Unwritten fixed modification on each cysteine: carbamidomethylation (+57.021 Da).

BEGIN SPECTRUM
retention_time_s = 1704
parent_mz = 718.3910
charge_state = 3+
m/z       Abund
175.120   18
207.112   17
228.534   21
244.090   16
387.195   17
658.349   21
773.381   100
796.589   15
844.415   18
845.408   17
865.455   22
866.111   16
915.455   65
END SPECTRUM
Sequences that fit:
* KLKQEAEAIGAVAAPTDVADR	60%
* another sequence or form	40%
Observed mass: 2152.151 Da
Peaks accounted for:
- y1+, 175.120
- y7+, 773.381
- y7++, 387.195
- y8+, 844.415
- y9+, 915.455

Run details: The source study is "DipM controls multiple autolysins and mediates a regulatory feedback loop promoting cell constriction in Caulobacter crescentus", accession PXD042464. Sampled organism(s): Caulobacter vibrioides. The sample: strain: NA1000 derivative; material: cells; extract: anti-FLAG co-immunoprecipitation after formaldehyde crosslinking. Peptides were produced with trypsin as the protease. Fragmentation was carried out by HCD, with Q Exactive Plus as the instrument.